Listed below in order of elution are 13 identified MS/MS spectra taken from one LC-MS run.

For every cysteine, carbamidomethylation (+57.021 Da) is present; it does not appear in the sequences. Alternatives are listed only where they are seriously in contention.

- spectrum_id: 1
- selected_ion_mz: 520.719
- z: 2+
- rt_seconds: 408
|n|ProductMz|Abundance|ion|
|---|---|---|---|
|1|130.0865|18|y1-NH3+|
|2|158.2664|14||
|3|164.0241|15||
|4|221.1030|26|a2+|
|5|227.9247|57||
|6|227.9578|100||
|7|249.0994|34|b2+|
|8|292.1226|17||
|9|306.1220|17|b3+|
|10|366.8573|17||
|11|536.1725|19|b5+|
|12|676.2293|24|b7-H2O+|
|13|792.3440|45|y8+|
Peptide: [Gln->pyro-Glu]-QHGDDASAEK (very likely)
Matched intensity: 45%

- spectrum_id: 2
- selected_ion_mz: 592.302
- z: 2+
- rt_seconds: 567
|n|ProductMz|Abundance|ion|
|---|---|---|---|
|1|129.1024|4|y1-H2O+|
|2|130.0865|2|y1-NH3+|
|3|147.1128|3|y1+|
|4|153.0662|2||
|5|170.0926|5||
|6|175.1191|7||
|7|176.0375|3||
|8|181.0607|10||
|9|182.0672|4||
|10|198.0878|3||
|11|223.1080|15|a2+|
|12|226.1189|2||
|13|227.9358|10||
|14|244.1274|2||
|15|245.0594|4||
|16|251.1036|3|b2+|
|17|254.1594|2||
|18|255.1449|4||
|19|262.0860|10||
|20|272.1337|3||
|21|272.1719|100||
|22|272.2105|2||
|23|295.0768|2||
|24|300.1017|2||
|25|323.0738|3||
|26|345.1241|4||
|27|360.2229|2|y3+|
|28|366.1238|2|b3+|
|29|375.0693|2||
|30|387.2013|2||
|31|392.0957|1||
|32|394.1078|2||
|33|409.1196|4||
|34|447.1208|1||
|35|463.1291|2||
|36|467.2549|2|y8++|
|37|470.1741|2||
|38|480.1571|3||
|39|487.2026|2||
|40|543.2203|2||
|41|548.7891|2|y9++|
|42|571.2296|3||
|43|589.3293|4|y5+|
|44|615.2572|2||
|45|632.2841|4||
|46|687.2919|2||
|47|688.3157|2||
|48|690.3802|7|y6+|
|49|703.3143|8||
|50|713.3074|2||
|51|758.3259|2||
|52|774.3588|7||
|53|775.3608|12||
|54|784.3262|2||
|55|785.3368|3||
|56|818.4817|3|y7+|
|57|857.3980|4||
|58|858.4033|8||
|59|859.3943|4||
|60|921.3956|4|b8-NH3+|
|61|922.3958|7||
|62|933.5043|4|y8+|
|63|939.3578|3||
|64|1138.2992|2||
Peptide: SYDKTTQNVK (near certain)
Matched intensity: 16%

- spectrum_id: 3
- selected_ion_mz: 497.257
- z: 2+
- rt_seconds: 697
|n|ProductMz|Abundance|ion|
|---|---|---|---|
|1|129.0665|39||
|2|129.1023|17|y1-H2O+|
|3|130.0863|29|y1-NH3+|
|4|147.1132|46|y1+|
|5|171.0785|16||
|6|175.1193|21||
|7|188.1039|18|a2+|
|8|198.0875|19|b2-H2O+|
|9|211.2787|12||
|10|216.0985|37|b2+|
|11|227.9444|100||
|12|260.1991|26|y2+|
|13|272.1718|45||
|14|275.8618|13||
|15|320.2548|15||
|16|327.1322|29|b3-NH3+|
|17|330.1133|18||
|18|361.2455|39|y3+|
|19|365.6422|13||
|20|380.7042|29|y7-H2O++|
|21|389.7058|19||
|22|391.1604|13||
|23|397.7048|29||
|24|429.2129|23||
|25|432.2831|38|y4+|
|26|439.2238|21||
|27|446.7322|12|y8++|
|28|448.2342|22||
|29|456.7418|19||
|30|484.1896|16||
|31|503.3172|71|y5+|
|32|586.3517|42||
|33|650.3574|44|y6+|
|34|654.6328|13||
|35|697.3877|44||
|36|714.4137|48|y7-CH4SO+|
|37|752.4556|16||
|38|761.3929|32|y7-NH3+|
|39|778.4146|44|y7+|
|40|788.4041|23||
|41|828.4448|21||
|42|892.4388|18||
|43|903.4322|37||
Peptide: TNQM[Oxidation]AATIK (near certain)
Matched intensity: 46%

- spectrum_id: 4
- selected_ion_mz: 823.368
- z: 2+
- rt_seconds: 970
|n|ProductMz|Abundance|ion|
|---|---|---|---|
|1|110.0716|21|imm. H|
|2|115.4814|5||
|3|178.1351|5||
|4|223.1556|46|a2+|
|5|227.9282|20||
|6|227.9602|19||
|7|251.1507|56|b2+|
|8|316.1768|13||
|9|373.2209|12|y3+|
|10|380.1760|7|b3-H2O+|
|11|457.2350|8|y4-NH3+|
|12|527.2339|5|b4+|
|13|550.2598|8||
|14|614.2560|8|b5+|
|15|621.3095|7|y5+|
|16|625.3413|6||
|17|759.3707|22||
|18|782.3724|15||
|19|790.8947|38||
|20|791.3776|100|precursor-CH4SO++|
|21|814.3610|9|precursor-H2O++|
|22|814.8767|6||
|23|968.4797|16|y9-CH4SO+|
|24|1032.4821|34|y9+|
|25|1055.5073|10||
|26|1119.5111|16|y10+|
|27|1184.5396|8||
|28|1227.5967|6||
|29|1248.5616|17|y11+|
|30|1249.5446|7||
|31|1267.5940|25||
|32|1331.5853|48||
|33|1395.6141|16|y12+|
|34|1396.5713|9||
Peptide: HLM[Oxidation]ESPANEM[Oxidation]TPTR (very likely)
Matched intensity: 58%
Protein match: Cytosol aminopeptidase (Lap3, Q9CPY7)

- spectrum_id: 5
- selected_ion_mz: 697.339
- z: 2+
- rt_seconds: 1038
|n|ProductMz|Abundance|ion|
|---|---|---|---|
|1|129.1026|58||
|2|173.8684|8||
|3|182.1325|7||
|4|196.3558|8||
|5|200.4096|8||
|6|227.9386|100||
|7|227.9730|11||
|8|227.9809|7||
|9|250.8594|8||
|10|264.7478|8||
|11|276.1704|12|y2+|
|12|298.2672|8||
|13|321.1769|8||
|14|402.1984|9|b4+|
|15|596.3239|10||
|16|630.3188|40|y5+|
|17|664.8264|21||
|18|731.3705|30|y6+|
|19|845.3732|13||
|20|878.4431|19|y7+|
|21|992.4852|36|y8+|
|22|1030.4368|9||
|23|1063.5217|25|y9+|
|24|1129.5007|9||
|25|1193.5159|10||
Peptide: SDKANFTPQETR (near certain)
Matched intensity: 36%
Protein match: Breast carcinoma-amplified sequence 1 homolog (Bcas1, Q80YN3)

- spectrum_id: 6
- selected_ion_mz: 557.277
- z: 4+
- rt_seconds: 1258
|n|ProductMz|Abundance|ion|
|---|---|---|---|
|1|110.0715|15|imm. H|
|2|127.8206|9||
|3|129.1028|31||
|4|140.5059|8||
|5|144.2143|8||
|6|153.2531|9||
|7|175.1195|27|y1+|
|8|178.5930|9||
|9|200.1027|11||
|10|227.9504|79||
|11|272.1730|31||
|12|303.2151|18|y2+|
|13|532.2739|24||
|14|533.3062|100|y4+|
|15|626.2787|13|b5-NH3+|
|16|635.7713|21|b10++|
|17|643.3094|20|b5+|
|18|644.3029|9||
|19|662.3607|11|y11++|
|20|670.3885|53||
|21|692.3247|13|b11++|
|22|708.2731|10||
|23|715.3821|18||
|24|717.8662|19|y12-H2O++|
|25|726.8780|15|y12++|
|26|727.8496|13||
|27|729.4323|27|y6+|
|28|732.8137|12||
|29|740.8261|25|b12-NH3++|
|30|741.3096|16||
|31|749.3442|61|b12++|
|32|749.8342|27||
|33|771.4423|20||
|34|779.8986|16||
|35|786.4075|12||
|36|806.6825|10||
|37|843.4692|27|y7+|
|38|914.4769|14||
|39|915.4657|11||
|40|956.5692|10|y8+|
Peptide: KQEEQMETEHINPVTEKR (near certain)
Matched intensity: 48%
Protein match: PC4 and SFRS1-interacting protein (Psip1, A0AAX6QR25)

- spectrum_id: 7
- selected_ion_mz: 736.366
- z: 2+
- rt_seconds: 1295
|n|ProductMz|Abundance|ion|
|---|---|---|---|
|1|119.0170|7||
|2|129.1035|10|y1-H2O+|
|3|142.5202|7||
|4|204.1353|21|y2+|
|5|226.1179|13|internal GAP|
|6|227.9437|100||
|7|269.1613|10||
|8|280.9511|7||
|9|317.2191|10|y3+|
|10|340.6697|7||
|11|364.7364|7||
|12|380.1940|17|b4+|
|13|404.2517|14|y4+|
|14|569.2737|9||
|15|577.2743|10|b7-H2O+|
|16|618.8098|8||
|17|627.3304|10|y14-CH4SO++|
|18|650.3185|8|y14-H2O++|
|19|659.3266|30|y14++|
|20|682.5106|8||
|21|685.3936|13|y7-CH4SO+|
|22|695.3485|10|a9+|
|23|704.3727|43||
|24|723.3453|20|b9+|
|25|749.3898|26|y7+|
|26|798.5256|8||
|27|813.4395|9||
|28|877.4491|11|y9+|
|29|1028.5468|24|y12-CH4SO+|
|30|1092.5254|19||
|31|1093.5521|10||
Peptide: PGPQGGTGAPTM[Oxidation]SLGK (very likely)
Matched intensity: 49%
Protein match: Cdc42 effector protein 1 (Cdc42ep1, Q91W92)

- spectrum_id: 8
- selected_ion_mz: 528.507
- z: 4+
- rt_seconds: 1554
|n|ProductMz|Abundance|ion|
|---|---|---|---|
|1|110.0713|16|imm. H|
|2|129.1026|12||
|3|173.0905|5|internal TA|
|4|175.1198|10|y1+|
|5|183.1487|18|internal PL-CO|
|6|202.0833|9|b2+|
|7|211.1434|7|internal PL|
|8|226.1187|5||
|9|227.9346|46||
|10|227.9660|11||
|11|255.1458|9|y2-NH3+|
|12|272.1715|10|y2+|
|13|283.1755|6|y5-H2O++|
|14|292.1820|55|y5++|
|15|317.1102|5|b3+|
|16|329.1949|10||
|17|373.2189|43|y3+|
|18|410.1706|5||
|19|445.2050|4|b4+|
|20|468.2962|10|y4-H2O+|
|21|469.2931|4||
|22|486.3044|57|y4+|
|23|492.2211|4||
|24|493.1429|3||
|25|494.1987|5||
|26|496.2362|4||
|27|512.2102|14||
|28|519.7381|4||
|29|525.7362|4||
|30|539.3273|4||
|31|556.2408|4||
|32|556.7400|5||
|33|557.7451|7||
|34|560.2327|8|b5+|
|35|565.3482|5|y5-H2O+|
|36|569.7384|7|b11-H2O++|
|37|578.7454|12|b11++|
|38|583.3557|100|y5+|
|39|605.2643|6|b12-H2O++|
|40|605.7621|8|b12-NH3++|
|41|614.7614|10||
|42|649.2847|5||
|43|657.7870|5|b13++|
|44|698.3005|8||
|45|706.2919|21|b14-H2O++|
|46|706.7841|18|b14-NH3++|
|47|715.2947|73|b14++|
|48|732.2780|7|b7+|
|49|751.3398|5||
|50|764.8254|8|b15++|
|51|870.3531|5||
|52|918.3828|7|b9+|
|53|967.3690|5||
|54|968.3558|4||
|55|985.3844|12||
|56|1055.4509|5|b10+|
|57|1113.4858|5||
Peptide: SNDKDGDSVHTASDVPLTPR (near certain)
Matched intensity: 73%
Protein match: Synaptotagmin-17 (Syt17, Q920M7)

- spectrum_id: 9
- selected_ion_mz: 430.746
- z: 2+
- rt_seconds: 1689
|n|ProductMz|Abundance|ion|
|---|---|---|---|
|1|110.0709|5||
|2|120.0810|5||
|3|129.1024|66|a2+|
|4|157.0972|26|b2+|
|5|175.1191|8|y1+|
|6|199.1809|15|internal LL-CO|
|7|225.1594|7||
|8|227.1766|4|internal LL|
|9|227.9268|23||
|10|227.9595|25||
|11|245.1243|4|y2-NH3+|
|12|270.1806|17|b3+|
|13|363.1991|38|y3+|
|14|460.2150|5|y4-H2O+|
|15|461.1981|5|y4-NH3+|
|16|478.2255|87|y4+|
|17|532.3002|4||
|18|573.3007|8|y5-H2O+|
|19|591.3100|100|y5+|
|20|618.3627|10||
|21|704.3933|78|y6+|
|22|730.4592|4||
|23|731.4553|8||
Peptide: GVLLDTSR (near certain)
Matched intensity: 83%
Protein match: Beta-hexosaminidase subunit alpha (Hexa, P29416)

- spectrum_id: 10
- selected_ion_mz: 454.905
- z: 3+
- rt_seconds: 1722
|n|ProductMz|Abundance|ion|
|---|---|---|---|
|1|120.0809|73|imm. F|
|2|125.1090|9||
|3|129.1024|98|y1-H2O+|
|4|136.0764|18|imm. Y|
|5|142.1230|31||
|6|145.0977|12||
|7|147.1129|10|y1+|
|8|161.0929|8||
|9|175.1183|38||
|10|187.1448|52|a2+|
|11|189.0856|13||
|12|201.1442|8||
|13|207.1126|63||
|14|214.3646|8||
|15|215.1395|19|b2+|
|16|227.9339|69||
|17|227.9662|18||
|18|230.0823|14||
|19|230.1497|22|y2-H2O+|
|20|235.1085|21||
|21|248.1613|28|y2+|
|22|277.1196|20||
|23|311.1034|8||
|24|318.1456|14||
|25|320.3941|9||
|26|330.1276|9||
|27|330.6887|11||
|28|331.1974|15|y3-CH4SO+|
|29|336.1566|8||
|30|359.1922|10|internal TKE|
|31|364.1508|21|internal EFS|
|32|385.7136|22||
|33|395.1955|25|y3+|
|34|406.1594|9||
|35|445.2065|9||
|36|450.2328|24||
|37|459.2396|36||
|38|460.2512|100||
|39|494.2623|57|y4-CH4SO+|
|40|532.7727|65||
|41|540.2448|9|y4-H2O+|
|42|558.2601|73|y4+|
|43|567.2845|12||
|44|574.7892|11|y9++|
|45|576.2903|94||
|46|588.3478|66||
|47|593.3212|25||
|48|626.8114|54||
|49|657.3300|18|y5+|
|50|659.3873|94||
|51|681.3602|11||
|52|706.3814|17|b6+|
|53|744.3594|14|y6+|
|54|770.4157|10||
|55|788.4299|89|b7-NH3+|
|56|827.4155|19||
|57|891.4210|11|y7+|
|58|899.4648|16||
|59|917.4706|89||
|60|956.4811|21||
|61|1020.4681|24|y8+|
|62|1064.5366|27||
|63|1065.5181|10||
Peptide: LTKEFSVYM[Oxidation]TK (near certain)
Matched intensity: 37%
Protein match: Aspartate aminotransferase, mitochondrial (Got2, P05202)

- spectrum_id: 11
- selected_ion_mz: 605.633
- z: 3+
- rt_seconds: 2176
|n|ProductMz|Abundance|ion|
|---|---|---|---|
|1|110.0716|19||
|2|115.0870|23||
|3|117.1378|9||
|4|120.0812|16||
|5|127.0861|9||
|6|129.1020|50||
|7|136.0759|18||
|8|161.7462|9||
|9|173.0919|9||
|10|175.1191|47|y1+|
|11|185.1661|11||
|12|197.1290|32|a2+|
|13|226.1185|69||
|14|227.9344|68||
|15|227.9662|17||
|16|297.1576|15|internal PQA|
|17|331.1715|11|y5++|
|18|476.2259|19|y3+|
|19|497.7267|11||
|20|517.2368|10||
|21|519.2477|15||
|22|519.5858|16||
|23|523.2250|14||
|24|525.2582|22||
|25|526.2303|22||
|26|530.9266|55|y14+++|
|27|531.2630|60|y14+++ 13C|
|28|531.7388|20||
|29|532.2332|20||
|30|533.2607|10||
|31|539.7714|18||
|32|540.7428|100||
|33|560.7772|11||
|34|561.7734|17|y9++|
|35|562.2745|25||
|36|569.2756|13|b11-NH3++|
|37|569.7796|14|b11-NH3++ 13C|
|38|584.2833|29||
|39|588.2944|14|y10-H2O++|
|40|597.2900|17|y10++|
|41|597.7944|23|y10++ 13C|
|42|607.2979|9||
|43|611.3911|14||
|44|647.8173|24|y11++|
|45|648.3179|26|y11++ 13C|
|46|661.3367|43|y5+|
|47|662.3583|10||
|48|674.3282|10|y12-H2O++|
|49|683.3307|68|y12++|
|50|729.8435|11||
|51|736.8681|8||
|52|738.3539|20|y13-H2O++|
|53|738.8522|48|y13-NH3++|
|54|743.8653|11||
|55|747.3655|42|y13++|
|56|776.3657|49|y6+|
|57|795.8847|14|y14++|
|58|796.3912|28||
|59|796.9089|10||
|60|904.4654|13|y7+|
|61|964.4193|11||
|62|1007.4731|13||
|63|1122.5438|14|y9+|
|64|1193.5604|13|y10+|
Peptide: [Gln->pyro-Glu]-QIPQATASMKDGKWDR (near certain)
Matched intensity: 48%
Protein match: D-3-phosphoglycerate dehydrogenase (Phgdh, Q61753)

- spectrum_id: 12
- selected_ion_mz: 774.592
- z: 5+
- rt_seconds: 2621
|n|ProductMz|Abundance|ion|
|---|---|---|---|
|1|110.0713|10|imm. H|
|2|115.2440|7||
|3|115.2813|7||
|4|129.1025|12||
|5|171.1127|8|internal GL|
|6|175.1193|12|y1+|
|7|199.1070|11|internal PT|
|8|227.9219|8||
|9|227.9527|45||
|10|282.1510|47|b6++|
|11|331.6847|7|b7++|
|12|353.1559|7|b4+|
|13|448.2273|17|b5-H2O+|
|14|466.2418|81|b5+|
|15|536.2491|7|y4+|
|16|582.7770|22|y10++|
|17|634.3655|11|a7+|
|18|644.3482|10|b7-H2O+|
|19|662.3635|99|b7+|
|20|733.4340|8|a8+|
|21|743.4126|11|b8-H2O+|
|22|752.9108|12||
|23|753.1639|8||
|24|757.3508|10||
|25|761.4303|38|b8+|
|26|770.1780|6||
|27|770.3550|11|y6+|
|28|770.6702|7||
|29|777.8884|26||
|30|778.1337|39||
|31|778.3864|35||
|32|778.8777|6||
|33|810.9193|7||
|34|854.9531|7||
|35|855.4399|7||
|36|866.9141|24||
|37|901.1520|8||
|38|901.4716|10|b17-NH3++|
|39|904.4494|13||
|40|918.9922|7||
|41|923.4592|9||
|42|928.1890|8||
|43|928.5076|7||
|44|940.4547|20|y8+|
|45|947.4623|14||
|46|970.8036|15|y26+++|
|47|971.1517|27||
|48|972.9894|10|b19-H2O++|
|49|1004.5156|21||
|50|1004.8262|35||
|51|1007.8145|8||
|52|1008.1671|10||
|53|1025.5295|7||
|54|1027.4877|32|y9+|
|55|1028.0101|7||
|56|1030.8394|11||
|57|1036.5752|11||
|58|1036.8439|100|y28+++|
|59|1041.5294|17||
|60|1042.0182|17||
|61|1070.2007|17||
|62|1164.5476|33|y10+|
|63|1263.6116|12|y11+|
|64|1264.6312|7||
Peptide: HGGTIPVVPTAEFQDRISGASEKDIVHSGLAYTMER (very likely)
Matched intensity: 55%
Protein match: Glutamate dehydrogenase 1, mitochondrial (Glud1, P26443)

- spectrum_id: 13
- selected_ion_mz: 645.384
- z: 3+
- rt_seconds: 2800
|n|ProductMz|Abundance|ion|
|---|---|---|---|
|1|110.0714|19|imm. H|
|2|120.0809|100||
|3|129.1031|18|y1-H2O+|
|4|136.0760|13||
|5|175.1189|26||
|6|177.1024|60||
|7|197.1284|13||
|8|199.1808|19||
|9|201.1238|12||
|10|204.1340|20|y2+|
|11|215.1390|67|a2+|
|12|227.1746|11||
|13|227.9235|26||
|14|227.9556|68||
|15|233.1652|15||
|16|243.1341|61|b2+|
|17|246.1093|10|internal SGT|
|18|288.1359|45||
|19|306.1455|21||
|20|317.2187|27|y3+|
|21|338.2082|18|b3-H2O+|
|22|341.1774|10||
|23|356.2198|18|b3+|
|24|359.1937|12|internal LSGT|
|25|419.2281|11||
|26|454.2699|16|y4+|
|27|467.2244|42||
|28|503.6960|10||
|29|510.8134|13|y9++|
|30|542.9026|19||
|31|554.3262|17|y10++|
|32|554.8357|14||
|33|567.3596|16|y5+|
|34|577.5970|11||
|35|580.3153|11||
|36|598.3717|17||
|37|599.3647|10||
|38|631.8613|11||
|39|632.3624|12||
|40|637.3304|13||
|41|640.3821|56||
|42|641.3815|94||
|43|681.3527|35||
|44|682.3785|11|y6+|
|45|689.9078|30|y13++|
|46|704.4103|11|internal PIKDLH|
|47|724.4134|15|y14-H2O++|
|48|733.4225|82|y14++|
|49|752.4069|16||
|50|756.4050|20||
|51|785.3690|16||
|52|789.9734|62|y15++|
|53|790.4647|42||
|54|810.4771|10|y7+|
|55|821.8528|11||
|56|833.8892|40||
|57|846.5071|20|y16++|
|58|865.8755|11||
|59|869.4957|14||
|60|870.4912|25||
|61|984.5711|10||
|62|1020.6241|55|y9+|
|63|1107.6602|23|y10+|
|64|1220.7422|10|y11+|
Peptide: ELILSGTLSPIKDLHLGK (near certain)
Matched intensity: 40%
Protein match: Protein prenyltransferase alpha subunit repeat containing 1 (Ptar1, A0A494B9V8)

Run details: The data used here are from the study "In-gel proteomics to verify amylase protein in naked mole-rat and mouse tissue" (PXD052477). The study covers Mus musculus and Heterocephalus glaber. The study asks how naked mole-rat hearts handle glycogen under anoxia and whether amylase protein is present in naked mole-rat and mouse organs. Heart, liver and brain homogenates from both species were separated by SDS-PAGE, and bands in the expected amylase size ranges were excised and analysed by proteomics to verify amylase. Tissue homogenized in RIPA, SDS-PAGE, gel bands (22-65 kDa) excised, reduced, alkylated, trypsin digested, StageTip cleanup; nanoLC C18 on Orbitrap Exploris 480 with FAIMS (-40/-60 V), DDA top 12. Sample conditions: extract: in-gel tryptic digest. Enzyme: trypsin. Acquisition: HCD on Orbitrap Exploris 480.